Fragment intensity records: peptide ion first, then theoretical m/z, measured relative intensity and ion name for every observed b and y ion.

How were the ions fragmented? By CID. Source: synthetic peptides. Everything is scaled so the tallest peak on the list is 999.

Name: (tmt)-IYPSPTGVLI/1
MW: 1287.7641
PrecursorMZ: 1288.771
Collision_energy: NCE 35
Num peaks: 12
506.32 310 b2
599.38 130 y6
603.37 40 b3
686.41 20 y7
690.40 300 b4
783.46 380 y8
787.46 30 b5
888.50 150 b6
945.52 240 b7
946.52 649 y9
1044.59 849 b8
1157.68 999 b9

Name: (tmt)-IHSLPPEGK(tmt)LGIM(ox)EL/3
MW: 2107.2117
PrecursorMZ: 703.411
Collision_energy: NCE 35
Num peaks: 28
261.14 10 y2
340.72 20 b4^2
343.25 30 b1
389.24 20 b5^2
408.18 60 y3
480.31 20 b2
502.29 20 b7^2
521.26 20 y4
530.80 20 b8^2
553.33 30 y8^2
567.35 70 b3
578.29 20 y5
617.85 60 y9^2
666.38 50 y10^2
680.43 679 b4
691.37 50 y6
709.43 30 b9^2
714.90 999 y11^2
765.97 250 b10^2
771.44 20 y12^2
794.48 90 b11^2
851.03 360 b12^2
883.49 100 y14^2
924.54 110 b13^2
989.07 20 b14^2
1003.58 20 b7
1105.65 30 y8
1331.74 30 y10

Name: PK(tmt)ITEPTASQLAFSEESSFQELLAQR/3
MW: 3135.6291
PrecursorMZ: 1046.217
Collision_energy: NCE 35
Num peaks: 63
303.18 20 y2
374.21 180 y3
429.25 10 y7^2
455.32 20 b2
487.30 160 y4
534.32 20 b8^2
546.30 20 y9^2
568.40 30 b3
577.83 10 b9^2
589.81 20 y10^2
600.38 80 y5
641.86 20 b10^2
654.33 100 y11^2
669.45 30 b4
698.41 50 b11^2
718.85 30 y12^2
729.43 130 y6
733.92 130 b12^2
762.37 30 y13^2
798.49 120 b5
807.46 120 b13^2
835.90 40 y14^2
850.97 60 b14^2
857.48 130 y7
871.42 30 y15^2
895.55 40 b6
915.50 140 b15^2
927.97 10 y16^2
980.02 290 b16^2
991.99 80 y17^2
996.59 170 b7
1004.55 310 y8
1023.53 90 b17^2
1035.51 20 y18^2
1067.05 50 b18^2
1067.63 90 b8
1071.03 20 y19^2
1091.58 140 y9
1121.55 10 y20^2
1140.58 120 b19^2
1154.66 30 b9
1170.08 30 y21^2
1178.62 140 y10
1204.61 190 b20^2
1234.60 40 y22^2
1269.13 210 b21^2
1282.72 40 b10
1285.12 20 y23^2
1307.66 100 y11
1325.68 509 b22^2
1341.67 40 y24^2
1382.22 999 b23^2
1395.80 40 b11
1417.74 270 b24^2
1436.70 90 y12
1466.84 30 b12
1481.77 330 b25^2
1520.30 10 y25^2
1523.73 90 y13
1613.91 20 b13
1670.80 40 y14
1741.84 30 y15
1829.98 10 b15

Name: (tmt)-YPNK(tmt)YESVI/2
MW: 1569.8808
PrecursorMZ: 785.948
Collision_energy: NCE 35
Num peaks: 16
393.23 320 b1
481.30 80 b4^2
541.31 10 y7^2
562.83 110 b5^2
589.83 50 y8^2
604.33 20 b3
627.35 859 b6^2
670.87 999 b7^2
720.40 989 b8^2
961.59 10 b4
967.57 40 y6
1081.61 20 y7
1124.65 10 b5
1178.66 689 y8
1253.69 20 b6
1340.73 10 b7

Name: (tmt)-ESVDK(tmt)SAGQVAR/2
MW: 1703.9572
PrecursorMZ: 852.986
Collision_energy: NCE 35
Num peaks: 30
345.22 30 y3
359.21 80 b1
446.24 80 b2
473.28 40 y4
523.32 999 y8^2
530.30 60 y5
545.31 60 b3
552.82 20 b6^2
580.83 20 y9^2
588.34 50 b7^2
601.34 80 y6
616.85 20 b8^2
630.37 30 y10^2
660.34 889 b4
673.88 529 y11^2
680.88 140 b9^2
688.37 160 y7
730.41 200 b10^2
765.93 260 b11^2
1017.60 70 b5
1045.63 849 y8
1104.63 60 b6
1160.66 90 y9
1175.67 50 b7
1232.69 40 b8
1259.73 50 y10
1346.76 100 y11
1360.75 30 b9
1459.82 50 b10
1530.85 160 b11

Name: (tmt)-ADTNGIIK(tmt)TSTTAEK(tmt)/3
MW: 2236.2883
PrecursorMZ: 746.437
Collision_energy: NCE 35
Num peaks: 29
301.21 60 b1
376.28 180 y1
416.23 310 b2
505.32 100 y2
517.28 60 b3
576.36 140 y3
631.32 80 b4
636.39 320 b8^2
662.40 250 y8^2
677.40 170 y4
686.91 140 b9^2
688.35 140 b5
718.94 220 y9^2
730.43 160 b10^2
775.48 50 y10^2
778.45 130 y5
780.95 60 b11^2
801.43 130 b6
803.99 999 y11^2
831.48 90 b12^2
861.01 110 y12^2
865.48 190 y6
867.00 130 b13^2
911.54 689 y13^2
914.51 90 b7
931.52 300 b14^2
966.53 230 y7
969.05 90 y14^2
1323.79 30 y8

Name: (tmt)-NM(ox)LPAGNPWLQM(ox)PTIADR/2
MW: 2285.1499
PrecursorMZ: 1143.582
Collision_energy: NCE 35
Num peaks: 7
604.33 749 b3
672.37 500 y6
943.49 999 b7
1339.70 250 b10
1343.68 500 y11
1467.76 250 b11
1682.83 749 y15

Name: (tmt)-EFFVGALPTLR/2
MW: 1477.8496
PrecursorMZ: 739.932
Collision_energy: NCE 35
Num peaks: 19
288.20 21 y2
359.21 520 b1
486.30 270 y4
487.30 62 y9^2
506.28 458 b2
599.39 187 y5
653.35 791 b3
670.42 125 y6
727.45 624 y7
752.42 437 b4
809.44 375 b5
826.51 562 y8
880.48 978 b6
973.58 541 y9
993.56 999 b7
1090.61 42 b8
1120.65 749 y10
1191.66 83 b9
1304.75 83 b10

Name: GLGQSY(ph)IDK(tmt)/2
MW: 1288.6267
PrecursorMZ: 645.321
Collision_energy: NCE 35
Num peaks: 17
228.13 20 b3
356.19 130 b4
376.28 619 y1
424.21 30 y4^2
443.22 110 b5
467.73 230 y5^2
491.30 829 y2
531.76 310 y6^2
560.27 999 y7^2
604.39 979 y3
616.81 160 y8^2
686.25 90 b6
799.34 220 b7
847.42 519 y4
914.37 230 b8
934.45 979 y5
1119.53 20 y7

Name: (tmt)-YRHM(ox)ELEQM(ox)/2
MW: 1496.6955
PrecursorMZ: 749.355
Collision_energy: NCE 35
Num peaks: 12
481.74 61 b5^2
536.24 30 y4
538.28 61 b6^2
549.33 91 b2
602.80 303 b7^2
666.83 454 b8^2
686.39 999 b3
833.43 30 b4
949.38 30 y7
962.47 61 b5
1075.56 61 b6
1204.60 91 b7

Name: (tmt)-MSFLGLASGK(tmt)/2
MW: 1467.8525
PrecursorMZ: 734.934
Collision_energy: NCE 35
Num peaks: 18
361.21 250 b1
376.28 150 y1
433.30 330 y2
448.24 240 b2
520.33 689 y3
591.37 779 y4
595.31 460 b3
704.45 310 y5
708.40 759 b4
761.47 999 y6
765.42 410 b5
874.56 410 y7
878.50 579 b6
949.54 480 b7
1021.62 230 y8
1036.57 180 b8
1093.59 50 b9
1108.66 420 y9

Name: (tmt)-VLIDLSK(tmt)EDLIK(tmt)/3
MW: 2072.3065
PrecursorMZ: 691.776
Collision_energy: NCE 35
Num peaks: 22
301.73 70 y3^2
329.24 130 b1
376.28 210 y1
442.32 140 b2
489.36 90 y2
555.41 90 b3
602.44 569 y3
614.41 90 b7^2
645.91 90 y7^2
670.43 500 b4
678.93 120 b8^2
702.45 669 y8^2
717.47 80 y4
736.44 999 b9^2
759.96 170 y9^2
783.52 40 b5
792.98 220 b10^2
816.50 130 y10^2
846.51 70 y5
849.53 180 b11^2
870.55 30 b6
873.04 529 y11^2

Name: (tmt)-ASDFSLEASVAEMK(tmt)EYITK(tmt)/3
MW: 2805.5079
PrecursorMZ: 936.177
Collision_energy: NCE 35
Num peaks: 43
301.21 48 b1
376.28 229 y1
377.24 24 y4^2
388.24 24 b2
477.32 313 y2
503.27 698 b3
590.41 229 y3
620.39 156 y6^2
650.33 48 b4
685.91 373 y7^2
737.37 132 b5
750.43 132 y8^2
753.47 337 y4
785.95 217 y9^2
835.48 60 y10^2
850.45 205 b6
879.00 156 y11^2
882.51 433 y5
914.52 819 y12^2
963.01 96 b14^2
979.04 132 y13^2
979.49 481 b7
1027.53 205 b15^2
1035.58 144 y14^2
1050.53 265 b8
1079.10 241 y15^2
1109.06 409 b16^2
1137.56 48 b9
1152.63 999 y16^2
1165.60 301 b17^2
1210.15 193 y17^2
1216.13 120 b18^2
1236.63 48 b10
1239.77 84 y6
1253.66 325 y18^2
1307.67 96 b11
1370.81 96 y7
1436.71 84 b12
1499.85 120 y8
1567.75 24 b13
1570.89 84 y9
1669.96 72 y10
1828.03 72 y12

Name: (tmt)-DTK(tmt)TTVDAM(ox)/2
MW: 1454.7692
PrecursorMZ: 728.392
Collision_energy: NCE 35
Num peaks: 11
345.20 74 b1
503.30 74 b5^2
552.84 158 b6^2
610.35 999 b7^2
645.87 252 b8^2
803.50 11 b3
1005.60 21 b5
1104.67 21 b6
1111.59 42 y8
1219.69 11 b7
1290.73 11 b8